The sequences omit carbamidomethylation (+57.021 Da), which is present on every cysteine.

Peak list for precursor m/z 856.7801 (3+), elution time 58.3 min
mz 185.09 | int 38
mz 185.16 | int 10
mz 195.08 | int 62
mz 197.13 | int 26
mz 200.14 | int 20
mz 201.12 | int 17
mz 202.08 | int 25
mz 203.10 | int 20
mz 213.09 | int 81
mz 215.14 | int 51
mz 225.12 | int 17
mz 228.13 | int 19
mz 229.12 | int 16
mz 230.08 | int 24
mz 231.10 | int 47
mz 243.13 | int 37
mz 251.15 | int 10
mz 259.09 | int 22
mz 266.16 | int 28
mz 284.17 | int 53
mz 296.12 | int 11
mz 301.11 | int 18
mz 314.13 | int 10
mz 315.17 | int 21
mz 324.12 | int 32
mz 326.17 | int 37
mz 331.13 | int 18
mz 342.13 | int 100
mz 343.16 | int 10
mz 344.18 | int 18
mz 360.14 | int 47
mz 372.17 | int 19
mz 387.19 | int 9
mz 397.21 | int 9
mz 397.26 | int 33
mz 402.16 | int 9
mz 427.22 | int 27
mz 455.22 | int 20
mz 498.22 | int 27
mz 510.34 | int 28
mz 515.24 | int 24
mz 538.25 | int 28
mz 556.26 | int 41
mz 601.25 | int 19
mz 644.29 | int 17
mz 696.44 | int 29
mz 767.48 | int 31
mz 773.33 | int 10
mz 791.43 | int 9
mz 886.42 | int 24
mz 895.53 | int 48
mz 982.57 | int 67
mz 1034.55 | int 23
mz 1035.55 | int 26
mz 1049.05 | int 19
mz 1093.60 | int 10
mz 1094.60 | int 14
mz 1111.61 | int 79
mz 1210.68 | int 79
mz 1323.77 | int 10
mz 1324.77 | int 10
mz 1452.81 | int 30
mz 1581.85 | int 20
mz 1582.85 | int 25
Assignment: ETELTADNIEEIVESGAASVLLHK [highly likely, 90%]
Precursor mass error: +8.5 ppm; Matched intensity: 74%; Bond coverage: 14 of 23; Observed mass: 2567.318 Da; Order not shown by the fragments: E1-T2, L4-I9, G16-A17, S19-V20, H23-K24
Interpreted peaks: 197.13: internal LT-18 | 200.14: internal NI-28 | 201.12: internal VE-28 | 202.08: internal DN-28 | 203.10: a2 | 213.09: b2-18 | 215.14: internal LT | 225.12: internal EL-18 | 228.13: internal NI | 229.12: internal VE | 230.08: internal DN | 231.10: b2 | 243.13: internal EL | 251.15: internal LH | 259.09: internal EE | 266.16: y2-18 | 284.17: y2 | 301.11: internal ADN | 326.17: internal TEL-18 | 342.13: b3-18 | 343.16: internal DNI | 344.18: internal TEL | 360.14: b3 | 372.17: internal IEE | 397.26: y3 | 402.16: internal TADN | 455.22: b4-18 | 510.34: y4 | 556.26: b5-18 | 696.44: y6 | 767.48: y7 | 791.43: y15^2 | 895.53: y9 | 982.57: y10 | 1093.60: y11-18 | 1111.61: y11 | 1210.68: y12 | 1323.77: y13 | 1324.77: y13 M+1 | 1452.81: y14 | 1581.85: y15 | 1582.85: y15 M+1

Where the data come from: The digestion used trypsin. Instrument used: Q Exactive. Fragmentation used: HCD.